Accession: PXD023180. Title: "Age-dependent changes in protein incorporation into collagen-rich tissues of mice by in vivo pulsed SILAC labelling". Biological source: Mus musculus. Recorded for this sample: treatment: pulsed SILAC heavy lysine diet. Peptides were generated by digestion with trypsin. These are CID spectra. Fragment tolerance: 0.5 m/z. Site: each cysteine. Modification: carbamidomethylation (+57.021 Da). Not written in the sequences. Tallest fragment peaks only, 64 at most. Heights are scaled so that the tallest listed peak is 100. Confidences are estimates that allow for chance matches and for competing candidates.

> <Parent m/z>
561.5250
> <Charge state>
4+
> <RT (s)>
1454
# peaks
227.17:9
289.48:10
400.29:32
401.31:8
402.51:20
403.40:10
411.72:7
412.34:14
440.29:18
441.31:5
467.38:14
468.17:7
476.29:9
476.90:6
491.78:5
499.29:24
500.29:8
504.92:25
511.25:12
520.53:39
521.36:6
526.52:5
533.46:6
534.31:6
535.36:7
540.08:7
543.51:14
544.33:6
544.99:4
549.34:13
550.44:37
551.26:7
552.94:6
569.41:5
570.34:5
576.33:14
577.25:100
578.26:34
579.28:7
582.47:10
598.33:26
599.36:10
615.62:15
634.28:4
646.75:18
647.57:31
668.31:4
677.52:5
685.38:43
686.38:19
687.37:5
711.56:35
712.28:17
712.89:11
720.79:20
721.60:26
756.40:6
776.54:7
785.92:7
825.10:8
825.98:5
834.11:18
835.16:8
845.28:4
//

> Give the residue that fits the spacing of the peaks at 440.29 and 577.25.
Gap 136.96: histidine (H), residue mass 137.06.

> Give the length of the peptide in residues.
Residues: 20.

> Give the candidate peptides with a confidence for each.
RSPVHPESSEGEEHSVVPQR
Certainty: 99%
Also possible: -

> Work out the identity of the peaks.
227.17  b2-NH3
400.29  y3
401.31  y3 isotope
411.72  y7++
440.29  b4
441.31  b4 isotope
476.29  y8++
499.29  y4
500.29  y4 isotope
520.53  b14+++
549.34  a5 or b15+++
569.41  y10++
577.25  b5
578.26  b5 isotope
582.47  b11++ or b16+++
598.33  y5
599.36  y5 isotope
615.62  b17+++
646.75  b12++
677.52  y12++
685.38  y6
686.38  y6 isotope
711.56  b13++
720.79  y13++
834.11  y15++

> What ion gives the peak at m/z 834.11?
That peak, m/z 834.11, is y15++: the last 15 residues (PESSEGEEHSVVPQR), charge 2+.

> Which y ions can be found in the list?
y3, y4, y5, y6, y7, y8, y10, y12, y13 and y15.

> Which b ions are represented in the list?
b4, b5, b12, b13, b14 and b17.